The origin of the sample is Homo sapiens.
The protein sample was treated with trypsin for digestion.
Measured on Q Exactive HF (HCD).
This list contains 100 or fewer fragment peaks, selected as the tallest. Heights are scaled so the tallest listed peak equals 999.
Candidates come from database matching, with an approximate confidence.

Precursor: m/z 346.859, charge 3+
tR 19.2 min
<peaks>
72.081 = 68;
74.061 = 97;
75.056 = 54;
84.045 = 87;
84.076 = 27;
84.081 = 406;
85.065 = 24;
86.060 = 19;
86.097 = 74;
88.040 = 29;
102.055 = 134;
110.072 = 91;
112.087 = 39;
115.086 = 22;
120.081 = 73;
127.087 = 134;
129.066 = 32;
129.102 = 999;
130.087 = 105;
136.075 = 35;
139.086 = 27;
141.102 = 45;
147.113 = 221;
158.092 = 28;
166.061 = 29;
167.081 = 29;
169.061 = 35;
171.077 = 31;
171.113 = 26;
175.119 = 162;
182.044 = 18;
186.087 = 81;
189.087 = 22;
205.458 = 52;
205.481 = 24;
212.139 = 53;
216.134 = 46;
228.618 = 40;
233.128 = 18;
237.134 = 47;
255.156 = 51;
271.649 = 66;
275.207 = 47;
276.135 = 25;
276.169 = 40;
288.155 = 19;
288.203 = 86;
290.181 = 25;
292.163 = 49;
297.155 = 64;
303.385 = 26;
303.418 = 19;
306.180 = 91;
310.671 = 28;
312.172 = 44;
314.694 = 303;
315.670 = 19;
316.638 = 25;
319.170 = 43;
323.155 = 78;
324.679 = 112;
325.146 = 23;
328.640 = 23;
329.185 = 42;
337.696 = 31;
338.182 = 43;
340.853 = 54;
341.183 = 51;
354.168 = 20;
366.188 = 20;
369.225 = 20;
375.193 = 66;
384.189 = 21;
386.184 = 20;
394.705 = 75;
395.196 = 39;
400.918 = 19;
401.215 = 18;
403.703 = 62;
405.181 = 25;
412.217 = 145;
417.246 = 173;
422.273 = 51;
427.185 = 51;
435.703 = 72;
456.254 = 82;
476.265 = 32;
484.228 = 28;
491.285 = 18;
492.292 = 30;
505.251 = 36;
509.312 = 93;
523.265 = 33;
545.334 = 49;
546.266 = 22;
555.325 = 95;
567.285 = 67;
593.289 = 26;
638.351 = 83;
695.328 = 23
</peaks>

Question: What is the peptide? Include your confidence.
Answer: SKGQESFKK
Assignment confidence: 99%

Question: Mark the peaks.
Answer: 147.113 (y1) | 74.061 (y1^2) | 275.207 (y2) | 422.273 (y3) | 509.312 (y4) | 255.156 (y4^2) | 638.351 (y5) | 412.217 (y7^2) | 476.265 (y8^2) | 216.134 (b2) | 401.215 (b4) | 129.102 (y1-H2O) | 130.087 (y1-NH3) | 310.671 (y5-H2O^2) | 375.193 (y6-NH3^2) | 403.703 (y7-NH3^2) | 384.189 (b4-NH3) | 340.853 (precursor-H2O^3) | 341.183 (precursor-NH3^3) | 84.045 (Imm-E-H2O) | 84.081 (Imm-K-NH3) | 102.055 (Imm-E) | 120.081 (Imm-F)